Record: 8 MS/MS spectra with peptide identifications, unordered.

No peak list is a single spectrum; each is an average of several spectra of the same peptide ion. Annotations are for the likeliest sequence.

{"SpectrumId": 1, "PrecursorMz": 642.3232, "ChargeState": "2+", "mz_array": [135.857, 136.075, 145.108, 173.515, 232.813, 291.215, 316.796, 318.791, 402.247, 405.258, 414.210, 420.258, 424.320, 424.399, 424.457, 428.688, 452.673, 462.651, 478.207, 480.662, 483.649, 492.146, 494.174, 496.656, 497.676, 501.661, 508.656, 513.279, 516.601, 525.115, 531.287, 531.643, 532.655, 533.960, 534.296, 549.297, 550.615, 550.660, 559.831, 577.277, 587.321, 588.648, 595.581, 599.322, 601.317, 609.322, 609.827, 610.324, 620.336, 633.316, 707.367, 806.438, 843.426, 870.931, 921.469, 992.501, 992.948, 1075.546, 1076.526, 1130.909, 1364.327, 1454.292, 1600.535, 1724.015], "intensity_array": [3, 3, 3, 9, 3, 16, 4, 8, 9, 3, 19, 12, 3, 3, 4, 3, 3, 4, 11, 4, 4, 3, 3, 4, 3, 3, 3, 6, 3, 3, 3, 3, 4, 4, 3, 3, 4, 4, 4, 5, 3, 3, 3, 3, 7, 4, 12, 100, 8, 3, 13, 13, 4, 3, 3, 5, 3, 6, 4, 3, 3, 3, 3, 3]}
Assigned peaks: [(291.22, "y1 +K[iTRAQ4plex]"), (420.26, "y2 +E"), (549.30, "y3 +E"), (620.34, "y4 +A"), (707.37, "y5 +S"), (806.44, "y6 +V"), (921.47, "y7 +D"), (992.50, "y8 +A"), (478.21, "b3 +[iTRAQ4plex]-M[Oxidation]AD"), (577.28, "b4 +V"), (402.25, "y2-18"), (531.29, "y3-18"), (414.21, "b3-64"), (513.28, "b4-64"), (610.32, "precursor-64(2+)"), (633.32, "precursor-18(2+)"), (145.11, "intact tag")]
Proposed sequence: [iTRAQ4plex]-M[Oxidation]ADVSAEEK[iTRAQ4plex]
Probability correct: 99%
Calculated mass: 1282.6319 Da; Explained intensity: 56%

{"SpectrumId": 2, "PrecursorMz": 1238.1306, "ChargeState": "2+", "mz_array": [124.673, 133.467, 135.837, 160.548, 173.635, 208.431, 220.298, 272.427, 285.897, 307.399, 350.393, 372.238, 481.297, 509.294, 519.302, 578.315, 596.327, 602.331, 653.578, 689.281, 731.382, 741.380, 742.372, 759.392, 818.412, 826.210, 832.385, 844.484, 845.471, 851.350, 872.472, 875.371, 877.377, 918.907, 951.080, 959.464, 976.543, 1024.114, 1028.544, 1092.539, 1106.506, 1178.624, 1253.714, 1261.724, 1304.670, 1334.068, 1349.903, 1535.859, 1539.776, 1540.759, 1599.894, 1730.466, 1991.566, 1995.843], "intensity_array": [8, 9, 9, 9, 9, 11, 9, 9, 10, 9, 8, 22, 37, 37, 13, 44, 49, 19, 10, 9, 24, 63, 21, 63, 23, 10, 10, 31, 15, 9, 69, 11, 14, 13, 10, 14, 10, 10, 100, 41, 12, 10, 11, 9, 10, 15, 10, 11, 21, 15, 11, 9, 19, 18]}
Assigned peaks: [(519.30, "y3 +NNK[iTRAQ4plex]"), (1092.54, "y8"), (372.24, "b2 +[iTRAQ4plex]-LN"), (509.29, "b3 +H"), (596.33, "b4 +S"), (759.39, "b5 +Y"), (872.47, "b6 +I"), (602.33, "y4-64"), (731.38, "y5-64"), (818.41, "y6-64"), (1028.54, "y8-64"), (1539.78, "y13-64"), (578.32, "b4-18"), (741.38, "b5-18"), (742.37, "b5-17"), (481.30, "a3"), (844.48, "a6"), (1540.76, "y13-64+i")]
Proposed sequence: [iTRAQ4plex]-LNHSYIPSNNVPLSEM[Oxidation]NNK[iTRAQ4plex]
Probability correct: 90%
Calculated mass: 2474.2467 Da; Explained intensity: 64%

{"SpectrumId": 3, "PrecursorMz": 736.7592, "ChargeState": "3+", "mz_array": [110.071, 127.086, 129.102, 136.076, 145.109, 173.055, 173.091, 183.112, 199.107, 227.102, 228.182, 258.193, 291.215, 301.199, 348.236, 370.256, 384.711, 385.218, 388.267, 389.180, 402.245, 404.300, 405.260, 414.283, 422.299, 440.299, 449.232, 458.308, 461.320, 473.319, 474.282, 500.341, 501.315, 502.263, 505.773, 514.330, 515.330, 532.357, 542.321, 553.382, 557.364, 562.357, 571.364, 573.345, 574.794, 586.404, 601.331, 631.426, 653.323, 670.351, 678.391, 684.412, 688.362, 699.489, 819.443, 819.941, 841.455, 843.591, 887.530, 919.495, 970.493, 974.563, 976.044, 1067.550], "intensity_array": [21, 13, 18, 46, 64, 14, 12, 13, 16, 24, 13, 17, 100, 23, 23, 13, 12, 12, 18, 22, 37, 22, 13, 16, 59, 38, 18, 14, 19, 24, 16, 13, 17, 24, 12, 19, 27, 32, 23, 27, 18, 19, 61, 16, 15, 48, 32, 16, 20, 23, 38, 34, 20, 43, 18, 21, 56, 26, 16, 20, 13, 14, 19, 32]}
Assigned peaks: [(402.25, "y3 +NIR"), (515.33, "y4 +I"), (678.39, "y5 +Y"), (841.46, "y6 +Y"), (970.49, "y7 +E"), (1067.55, "y8 +P"), (819.44, "y12(2+)"), (919.50, "y14(2+) +SI"), (976.04, "y15(2+) +L"), (258.19, "b1 +[iTRAQ4plex]-I"), (458.31, "b3 +LS"), (843.59, "b5 +IK[iTRAQ4plex]"), (422.30, "b5(2+)"), (571.36, "b8(2+) +PSN"), (684.41, "b10(2+) +PE"), (385.22, "y3-17"), (440.30, "b3-18"), (553.38, "b4-18"), (562.36, "b8-18(2+)"), (473.32, "internal SIK[iTRAQ4plex]"), (586.40, "internal LSIK[iTRAQ4plex]"), (136.08, "immonium Y"), (145.11, "intact tag"), (819.94, "y12(2+)+i")]
Proposed sequence: [iTRAQ4plex]-ILSIK[iTRAQ4plex]PSNPEYYINIR
Probability correct: 99%
Calculated mass: 2207.2558 Da; Explained intensity: 48%

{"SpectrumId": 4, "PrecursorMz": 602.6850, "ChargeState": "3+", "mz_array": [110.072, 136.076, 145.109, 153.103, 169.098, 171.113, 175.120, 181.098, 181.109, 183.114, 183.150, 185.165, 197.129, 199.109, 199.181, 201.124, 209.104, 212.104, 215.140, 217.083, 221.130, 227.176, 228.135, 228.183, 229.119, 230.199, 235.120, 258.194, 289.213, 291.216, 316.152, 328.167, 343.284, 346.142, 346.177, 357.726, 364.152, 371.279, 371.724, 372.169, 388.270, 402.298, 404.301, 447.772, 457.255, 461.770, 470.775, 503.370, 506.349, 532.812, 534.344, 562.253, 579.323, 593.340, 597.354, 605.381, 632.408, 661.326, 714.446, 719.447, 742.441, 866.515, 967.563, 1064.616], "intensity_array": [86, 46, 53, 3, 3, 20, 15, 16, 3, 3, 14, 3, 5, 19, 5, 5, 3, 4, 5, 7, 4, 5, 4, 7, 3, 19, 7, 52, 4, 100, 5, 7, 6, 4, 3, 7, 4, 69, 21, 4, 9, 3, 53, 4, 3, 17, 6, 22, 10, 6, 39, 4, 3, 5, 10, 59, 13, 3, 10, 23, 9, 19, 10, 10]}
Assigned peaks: [(291.22, "y1 +K[iTRAQ4plex]"), (404.30, "y2 +I"), (503.37, "y3 +V"), (632.41, "y4 +E"), (719.45, "y5 +S"), (866.52, "y6 +F"), (967.56, "y7 +T"), (1064.62, "y8 +P"), (532.81, "y8(2+)"), (258.19, "b1 +[iTRAQ4plex]-I"), (371.28, "b2 +I"), (534.34, "b3 +Y"), (605.38, "b4 +A"), (742.44, "b5 +H"), (371.72, "b5(2+)"), (470.78, "b7(2+) +PT"), (461.77, "b7-18(2+)"), (230.20, "a1"), (343.28, "a2"), (506.35, "a3"), (714.45, "a5"), (171.11, "internal PT-28"), (181.10, "internal PT-18"), (181.11, "internal AH-28"), (199.11, "internal PT"), (201.12, "internal EV-28"), (209.10, "internal AH"), (217.08, "internal SE"), (229.12, "internal EV"), (235.12, "internal HP"), (316.15, "internal SEV"), (328.17, "internal PTF-18"), (346.14, "internal FSE-18"), (346.18, "internal PTF"), (364.15, "internal FSE"), (372.17, "internal YAH"), (562.25, "internal PTFSE"), (661.33, "internal PTFSEV"), (110.07, "immonium H"), (136.08, "immonium Y"), (145.11, "intact tag")]
Proposed sequence: [iTRAQ4plex]-IIYAHPTFSEVIK[iTRAQ4plex]
Probability correct: 99%
Calculated mass: 1805.0331 Da; Explained intensity: 87%

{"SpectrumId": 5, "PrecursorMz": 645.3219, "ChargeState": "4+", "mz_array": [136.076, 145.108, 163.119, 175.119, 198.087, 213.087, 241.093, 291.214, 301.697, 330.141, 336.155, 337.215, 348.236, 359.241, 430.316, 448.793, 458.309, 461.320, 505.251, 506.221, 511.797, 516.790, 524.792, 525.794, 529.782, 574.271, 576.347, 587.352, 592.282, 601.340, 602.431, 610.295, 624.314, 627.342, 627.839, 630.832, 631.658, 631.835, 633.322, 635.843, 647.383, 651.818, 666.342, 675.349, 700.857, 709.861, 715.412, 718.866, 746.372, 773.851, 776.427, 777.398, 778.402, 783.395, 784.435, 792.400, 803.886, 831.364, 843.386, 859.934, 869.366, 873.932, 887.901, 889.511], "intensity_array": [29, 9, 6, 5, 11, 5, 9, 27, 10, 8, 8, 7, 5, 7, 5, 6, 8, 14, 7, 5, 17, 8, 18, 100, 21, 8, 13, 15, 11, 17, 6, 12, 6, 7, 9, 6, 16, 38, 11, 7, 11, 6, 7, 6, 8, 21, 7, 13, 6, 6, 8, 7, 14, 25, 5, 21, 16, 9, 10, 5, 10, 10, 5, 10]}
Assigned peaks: [(175.12, "y1 +R"), (359.24, "y3 +AL"), (529.78, "y9(2+)"), (651.82, "y11(2+) +ED"), (773.85, "y13(2+) +ED"), (831.36, "y14(2+) +D"), (887.90, "y15(2+) +L"), (301.70, "b3(2+) +[iTRAQ4plex]-K[iTRAQ4plex]AN"), (337.22, "b4(2+) +A"), (516.79, "b7(2+) +MLD"), (145.11, "intact tag")]
Proposed sequence: [iTRAQ4plex]-K[iTRAQ4plex]ANAMLDEDEDERVDEAALR
Probability correct: 90%
Calculated mass: 2577.2584 Da; Explained intensity: 12%

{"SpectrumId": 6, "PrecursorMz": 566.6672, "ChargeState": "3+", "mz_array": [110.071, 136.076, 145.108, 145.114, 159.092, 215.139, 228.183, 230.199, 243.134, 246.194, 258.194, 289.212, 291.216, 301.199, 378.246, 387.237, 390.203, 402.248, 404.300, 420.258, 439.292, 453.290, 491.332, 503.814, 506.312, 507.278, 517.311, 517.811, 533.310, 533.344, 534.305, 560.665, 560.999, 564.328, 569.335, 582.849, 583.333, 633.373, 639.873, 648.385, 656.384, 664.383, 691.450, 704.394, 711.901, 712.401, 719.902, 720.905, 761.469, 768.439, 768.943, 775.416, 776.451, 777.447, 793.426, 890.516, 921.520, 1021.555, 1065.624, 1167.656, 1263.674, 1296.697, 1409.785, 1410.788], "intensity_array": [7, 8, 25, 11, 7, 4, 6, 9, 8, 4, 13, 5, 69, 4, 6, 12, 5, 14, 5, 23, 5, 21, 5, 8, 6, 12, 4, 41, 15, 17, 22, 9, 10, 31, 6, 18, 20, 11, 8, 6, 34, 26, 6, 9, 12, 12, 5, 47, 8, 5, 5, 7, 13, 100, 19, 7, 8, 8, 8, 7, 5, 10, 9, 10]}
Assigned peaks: [(291.22, "y1 +K[iTRAQ4plex]"), (420.26, "y2 +E"), (533.34, "y3 +L"), (664.38, "y4 +M"), (793.43, "y5 +E"), (1065.62, "y6 +K[iTRAQ4plex]"), (582.85, "y7(2+) +V"), (656.38, "y8(2+) +F"), (720.91, "y9(2+) +E"), (258.19, "b1 +[iTRAQ4plex]-L"), (387.24, "b2 +E"), (534.31, "b3 +F"), (633.37, "b4 +V"), (453.29, "b5(2+) +K[iTRAQ4plex]"), (517.81, "b6(2+) +E"), (583.33, "b7(2+) +M"), (639.87, "b8(2+) +L"), (704.39, "b9(2+) +E"), (402.25, "y2-18"), (775.42, "y5-18"), (711.90, "y9-18(2+)"), (230.20, "a1"), (506.31, "a3"), (560.67, "precursor-18(3+)"), (215.14, "internal LE-28"), (243.13, "internal LE"), (648.39, "internal EFVK[iTRAQ4plex]"), (145.11, "intact tag"), (561.00, "precursor-18(3+)+i"), (712.40, "y9-18(2+)+i")]
Proposed sequence: [iTRAQ4plex]-LEFVK[iTRAQ4plex]EMLEK[iTRAQ4plex]
Probability correct: 99%
Calculated mass: 1696.9799 Da; Explained intensity: 60%

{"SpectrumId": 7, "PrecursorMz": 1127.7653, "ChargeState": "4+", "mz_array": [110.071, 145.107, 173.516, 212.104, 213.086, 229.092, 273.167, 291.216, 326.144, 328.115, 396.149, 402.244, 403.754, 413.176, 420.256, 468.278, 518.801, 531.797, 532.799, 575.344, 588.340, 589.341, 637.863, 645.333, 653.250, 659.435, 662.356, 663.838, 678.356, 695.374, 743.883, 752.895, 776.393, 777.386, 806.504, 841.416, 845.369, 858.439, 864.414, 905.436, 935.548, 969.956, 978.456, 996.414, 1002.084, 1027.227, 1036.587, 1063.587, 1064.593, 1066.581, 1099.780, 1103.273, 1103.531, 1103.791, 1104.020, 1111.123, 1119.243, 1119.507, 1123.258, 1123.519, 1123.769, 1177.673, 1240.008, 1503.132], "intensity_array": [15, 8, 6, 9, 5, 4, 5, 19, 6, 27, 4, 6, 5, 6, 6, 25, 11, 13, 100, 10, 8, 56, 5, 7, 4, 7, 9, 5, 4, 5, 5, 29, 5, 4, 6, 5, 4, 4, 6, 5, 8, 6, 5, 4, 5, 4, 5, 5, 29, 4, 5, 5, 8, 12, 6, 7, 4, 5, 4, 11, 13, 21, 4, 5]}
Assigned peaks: [(291.22, "y1 +K[iTRAQ4plex]"), (420.26, "y2 +E"), (662.36, "y4 +QN"), (777.39, "y5 +D"), (864.41, "y6 +S"), (978.46, "y7 +N"), (845.37, "y13(2+)"), (1240.01, "y20(2+)"), (1002.08, "y25(3+)"), (1111.12, "y28(3+) +PDD"), (659.44, "b3 +[iTRAQ4plex]-LEK[iTRAQ4plex]"), (806.50, "b4 +F"), (403.75, "b4(2+)"), (935.55, "b5 +E"), (468.28, "b5(2+)"), (1064.59, "b6 +E"), (532.80, "b6(2+)"), (1177.67, "b7 +I"), (589.34, "b7(2+)"), (637.86, "b8(2+) +P"), (695.37, "b9(2+) +D"), (752.90, "b10(2+) +D"), (858.44, "b12(2+) +PN"), (402.24, "y2-18"), (645.33, "y4-17"), (743.88, "b10-18(2+)"), (1036.59, "a6"), (1123.26, "precursor-18(4+)"), (1123.52, "precursor-17(4+)"), (212.10, "internal PN"), (213.09, "internal PD"), (229.09, "internal NN"), (326.14, "internal PNN"), (328.12, "internal PDD"), (413.18, "internal PNNS"), (653.25, "internal PDDPNN"), (678.36, "internal EK[iTRAQ4plex]FE"), (110.07, "immonium H"), (145.11, "intact tag"), (1123.77, "precursor-17(4+)+i")]
Proposed sequence: [iTRAQ4plex]-LEK[iTRAQ4plex]FEEIPDDPNNSLDNTENSEHMNTNNNSDQNEK[iTRAQ4plex]
Probability correct: 99%
Calculated mass: 4507.0319 Da; Explained intensity: 78%

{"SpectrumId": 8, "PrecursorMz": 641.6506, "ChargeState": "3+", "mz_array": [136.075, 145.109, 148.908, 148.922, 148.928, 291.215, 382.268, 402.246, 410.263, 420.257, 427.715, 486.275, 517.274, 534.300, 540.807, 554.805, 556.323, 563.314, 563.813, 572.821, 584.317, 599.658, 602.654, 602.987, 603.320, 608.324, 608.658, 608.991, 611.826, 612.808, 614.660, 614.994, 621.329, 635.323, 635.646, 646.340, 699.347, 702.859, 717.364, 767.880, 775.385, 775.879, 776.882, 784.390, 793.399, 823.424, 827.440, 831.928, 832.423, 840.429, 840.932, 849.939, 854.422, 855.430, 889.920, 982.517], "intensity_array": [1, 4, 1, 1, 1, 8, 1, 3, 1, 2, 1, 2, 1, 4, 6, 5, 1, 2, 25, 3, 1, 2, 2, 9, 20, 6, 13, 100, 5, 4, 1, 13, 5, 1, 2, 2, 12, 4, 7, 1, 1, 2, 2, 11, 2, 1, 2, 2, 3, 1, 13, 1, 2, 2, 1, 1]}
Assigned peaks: [(291.22, "y1 +K[iTRAQ4plex]"), (420.26, "y2 +E"), (534.30, "y3 +N"), (612.81, "y7(2+)"), (584.32, "b3 +[iTRAQ4plex]-IYY"), (699.35, "b4 +D"), (486.28, "b5(2+) +K[iTRAQ4plex]"), (554.81, "b6(2+) +H"), (611.83, "b7(2+) +N"), (402.25, "y2-18"), (517.27, "y3-17"), (603.32, "y4-98"), (717.36, "y5-98"), (854.42, "y6-98"), (427.72, "y6-98(2+)"), (563.81, "y7-98(2+)"), (621.33, "y8-98(2+)"), (702.86, "y9-98(2+)"), (784.39, "y10-98(2+)"), (646.34, "b8-98(2+)"), (767.88, "b10-98(2+)"), (556.32, "a3"), (608.99, "precursor-98(3+)"), (635.65, "precursor-18(3+)"), (382.27, "internal K[iTRAQ4plex]H-28"), (410.26, "internal K[iTRAQ4plex]H"), (136.08, "immonium Y"), (145.11, "intact tag")]
Proposed sequence: [iTRAQ4plex]-IYYDK[iTRAQ4plex]HNS[Phospho]NEK[iTRAQ4plex]
Probability correct: 99%
Calculated mass: 1921.9301 Da; Explained intensity: 72%

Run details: This sample is of Plasmodium falciparum origin. Ion dissociation was performed by HCD.